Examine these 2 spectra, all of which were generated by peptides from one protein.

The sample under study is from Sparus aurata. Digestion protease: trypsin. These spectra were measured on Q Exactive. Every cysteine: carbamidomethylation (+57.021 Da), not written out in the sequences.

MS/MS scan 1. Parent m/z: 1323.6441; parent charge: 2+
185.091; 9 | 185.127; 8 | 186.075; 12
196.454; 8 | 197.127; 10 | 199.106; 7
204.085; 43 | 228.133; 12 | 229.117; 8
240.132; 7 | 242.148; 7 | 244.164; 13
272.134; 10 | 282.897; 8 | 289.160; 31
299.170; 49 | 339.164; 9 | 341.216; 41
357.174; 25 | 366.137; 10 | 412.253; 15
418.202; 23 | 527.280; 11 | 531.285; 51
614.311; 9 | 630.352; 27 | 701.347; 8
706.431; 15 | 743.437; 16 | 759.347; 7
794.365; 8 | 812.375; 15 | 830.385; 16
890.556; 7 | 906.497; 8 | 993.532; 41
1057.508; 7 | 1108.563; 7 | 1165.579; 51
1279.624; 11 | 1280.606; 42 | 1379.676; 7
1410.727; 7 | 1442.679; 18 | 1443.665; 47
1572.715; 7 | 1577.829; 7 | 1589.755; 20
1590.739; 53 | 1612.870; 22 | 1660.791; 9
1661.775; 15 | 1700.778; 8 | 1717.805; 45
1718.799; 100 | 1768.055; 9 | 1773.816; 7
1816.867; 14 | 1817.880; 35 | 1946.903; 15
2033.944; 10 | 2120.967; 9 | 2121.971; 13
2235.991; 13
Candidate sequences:
1. AVQLDSSEVGAFYNGDSYLVLENR, high
What each peak is: 289.160 (y2), 418.202 (y3), 531.285 (y4), 630.352 (y5), 743.437 (y6), 906.497 (y7), 993.532 (y8), 1108.563 (y9), 1165.579 (y10), 1279.624 (y11), 1442.679 (y12), 1589.755 (y13), 1660.791 (y14), 1717.805 (y15), 1816.867 (y16), 299.170 (b3), 412.253 (b4), 527.280 (b5), 614.311 (b6), 701.347 (b7), 830.385 (b8), 1057.508 (b11), 272.134 (y2-NH3), 1572.715 (y13-NH3), 1700.778 (y15-NH3), 812.375 (b8-H2O), 228.133 (internal-VQ), 229.117 (internal-LD), 242.148 (internal-QL), 341.216 (internal-VQL), 357.174 (internal-QLD)

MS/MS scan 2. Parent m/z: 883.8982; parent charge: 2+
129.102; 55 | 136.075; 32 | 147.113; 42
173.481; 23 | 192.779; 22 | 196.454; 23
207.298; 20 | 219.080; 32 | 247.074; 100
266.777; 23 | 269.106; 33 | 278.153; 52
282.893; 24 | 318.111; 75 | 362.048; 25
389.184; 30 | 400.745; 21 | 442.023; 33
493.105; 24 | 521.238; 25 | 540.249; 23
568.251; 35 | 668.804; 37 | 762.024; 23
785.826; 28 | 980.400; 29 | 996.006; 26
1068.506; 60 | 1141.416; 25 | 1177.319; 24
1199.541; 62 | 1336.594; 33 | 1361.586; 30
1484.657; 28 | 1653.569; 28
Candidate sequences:
1. DMAIHMADTFIDQMK, high
What each peak is: 147.113 (y1), 278.153 (y2), 521.238 (y4), 1068.506 (y9), 1199.541 (y10), 1336.594 (y11), 668.804 (y11²⁺), 247.074 (b2), 318.111 (b3), 568.251 (b5), 1361.586 (b12), 129.102 (y1-H2O), 389.184 (y3-NH3), 219.080 (a2), 269.106 (internal-HM)

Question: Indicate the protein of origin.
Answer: Macrophage-capping protein (CAPG, A0A671VU84).

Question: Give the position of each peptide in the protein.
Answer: AVQLDSSEVGAFYNGDSYLVLENR (47-70), DMAIHMADTFIDQMK (319-333).

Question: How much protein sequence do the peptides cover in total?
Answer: 39 of its 361 residues (11%).